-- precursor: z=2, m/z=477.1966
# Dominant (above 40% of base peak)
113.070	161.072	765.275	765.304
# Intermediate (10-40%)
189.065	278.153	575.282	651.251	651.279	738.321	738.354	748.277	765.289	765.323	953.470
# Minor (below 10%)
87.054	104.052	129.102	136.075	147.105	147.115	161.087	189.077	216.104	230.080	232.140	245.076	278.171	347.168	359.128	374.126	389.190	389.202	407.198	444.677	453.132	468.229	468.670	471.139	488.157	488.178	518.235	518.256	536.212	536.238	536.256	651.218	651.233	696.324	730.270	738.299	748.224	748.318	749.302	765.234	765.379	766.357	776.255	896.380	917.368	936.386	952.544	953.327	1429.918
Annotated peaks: y1 = 147.12 | y2 = 278.15 | y3 = 407.20 | y4 = 536.24 | y5 = 651.28 | y6 = 765.30 | y7 = 896.38 | b2 = 189.07 | y1-H2O = 129.10 | y3-H2O = 389.19 | y4-H2O = 518.24 | y6-NH3 = 748.28 | a2 = 161.07 | precursor-NH3++ = 468.67 | internal DEE = 374.13 | internal NDEE = 488.16 | immonium N = 87.05 | immonium M = 104.05
Top candidate: GMNDEEMK
Confidence: firm
PTMs: none; Molecular formula: C36H60N10O16S2; Error: +16.4 ppm; Bond coverage: 7 of 7; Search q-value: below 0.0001; Protein: Transcriptional regulator, MarR family (Lreu_0992, A5VK79); Species: Limosilactobacillus reuteri; Order not fixed by the main ion series: none

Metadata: Experimental condition: organism: Lactobacillus reuteri; strain: ATCC 23272; material: cell pellet; time: 60 h growth; medium: MRS broth, anaerobic. Peptides were generated by digestion with trypsin. Tandem mass spectra were obtained on TripleTOF 5600.